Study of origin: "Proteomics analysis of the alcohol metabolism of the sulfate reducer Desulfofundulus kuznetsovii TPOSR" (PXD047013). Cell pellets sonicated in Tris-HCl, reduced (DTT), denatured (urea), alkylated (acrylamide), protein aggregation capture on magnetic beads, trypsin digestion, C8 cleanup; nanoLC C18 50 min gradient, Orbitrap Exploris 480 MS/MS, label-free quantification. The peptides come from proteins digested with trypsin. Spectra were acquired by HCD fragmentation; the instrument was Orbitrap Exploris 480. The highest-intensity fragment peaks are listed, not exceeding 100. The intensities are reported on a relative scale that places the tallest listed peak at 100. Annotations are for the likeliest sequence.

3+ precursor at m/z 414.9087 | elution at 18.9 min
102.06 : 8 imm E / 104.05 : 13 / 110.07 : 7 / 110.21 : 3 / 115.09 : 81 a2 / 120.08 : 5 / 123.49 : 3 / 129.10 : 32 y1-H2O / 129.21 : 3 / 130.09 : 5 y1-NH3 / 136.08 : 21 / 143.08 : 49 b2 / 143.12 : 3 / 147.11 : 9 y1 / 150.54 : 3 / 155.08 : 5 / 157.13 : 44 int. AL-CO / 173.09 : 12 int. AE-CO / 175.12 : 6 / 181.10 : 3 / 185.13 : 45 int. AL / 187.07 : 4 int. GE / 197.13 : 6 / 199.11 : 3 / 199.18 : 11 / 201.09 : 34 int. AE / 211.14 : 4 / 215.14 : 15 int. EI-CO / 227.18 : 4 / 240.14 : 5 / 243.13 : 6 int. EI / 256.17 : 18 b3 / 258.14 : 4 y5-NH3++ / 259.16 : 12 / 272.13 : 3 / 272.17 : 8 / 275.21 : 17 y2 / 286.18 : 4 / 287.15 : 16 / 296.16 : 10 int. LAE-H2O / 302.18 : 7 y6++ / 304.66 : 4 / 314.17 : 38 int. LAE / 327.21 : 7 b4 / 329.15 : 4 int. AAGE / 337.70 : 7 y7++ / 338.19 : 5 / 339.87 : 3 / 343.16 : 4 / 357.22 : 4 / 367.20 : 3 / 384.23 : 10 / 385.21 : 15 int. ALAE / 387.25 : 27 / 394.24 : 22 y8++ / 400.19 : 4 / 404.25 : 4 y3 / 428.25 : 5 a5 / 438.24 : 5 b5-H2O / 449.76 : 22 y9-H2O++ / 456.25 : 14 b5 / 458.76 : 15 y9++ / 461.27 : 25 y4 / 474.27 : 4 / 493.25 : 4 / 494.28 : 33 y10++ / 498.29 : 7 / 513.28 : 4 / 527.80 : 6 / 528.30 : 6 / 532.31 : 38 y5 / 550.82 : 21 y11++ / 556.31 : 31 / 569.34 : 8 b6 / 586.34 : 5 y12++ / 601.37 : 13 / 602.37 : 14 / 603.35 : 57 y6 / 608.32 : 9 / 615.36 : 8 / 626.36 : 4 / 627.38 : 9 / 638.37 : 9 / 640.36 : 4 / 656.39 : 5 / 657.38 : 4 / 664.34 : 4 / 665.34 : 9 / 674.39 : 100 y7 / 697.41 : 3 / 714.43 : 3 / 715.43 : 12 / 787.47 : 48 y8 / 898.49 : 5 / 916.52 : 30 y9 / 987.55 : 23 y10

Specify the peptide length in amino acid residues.
A total of 13 residues.

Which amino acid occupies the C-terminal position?
Residue: lysine (K).

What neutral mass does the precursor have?
By the relation M = (m/z − 1.00728) × 3, M is 1241.704 Da.

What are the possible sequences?
1. AALAEIAAAGEKK: 0.99

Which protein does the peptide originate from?
Endonuclease, Uma2 family (Restriction endonuclease fold) (SAMN02745219_01528, A0A1M6FRU1, Desulfofundulus thermosubterraneus), residues 3 to 15.

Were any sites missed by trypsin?
1; cleavage was missed after K12.

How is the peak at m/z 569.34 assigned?
m/z 569.34 is b6: the first 6 residues (AALAEI), charge 1+.